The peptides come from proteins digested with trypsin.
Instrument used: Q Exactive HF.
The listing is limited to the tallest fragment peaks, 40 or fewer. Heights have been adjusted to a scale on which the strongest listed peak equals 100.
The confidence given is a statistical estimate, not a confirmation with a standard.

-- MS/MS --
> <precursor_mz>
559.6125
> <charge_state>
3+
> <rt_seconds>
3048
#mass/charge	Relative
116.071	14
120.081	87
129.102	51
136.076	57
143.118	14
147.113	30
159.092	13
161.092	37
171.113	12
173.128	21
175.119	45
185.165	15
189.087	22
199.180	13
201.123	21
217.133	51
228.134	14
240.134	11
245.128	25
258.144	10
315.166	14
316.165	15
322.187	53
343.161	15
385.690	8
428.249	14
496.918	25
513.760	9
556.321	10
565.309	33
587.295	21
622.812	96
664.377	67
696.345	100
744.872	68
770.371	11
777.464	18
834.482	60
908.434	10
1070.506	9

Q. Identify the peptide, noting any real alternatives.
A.
- TSPFAFTGNRFEFR	99%

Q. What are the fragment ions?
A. 120.081 immonium F; 161.092 a2; 175.119 y1; 189.087 b2; 217.133 internal-PF-CO; 245.128 internal-PF; 258.144 a3; 316.165 internal-PFA; 322.187 y2; 496.918 y12(3+); 513.760 y8(2+); 587.295 y9(2+); 622.812 y10(2+); 696.345 y11(2+); 744.872 y12(2+); 908.434 y7-NH3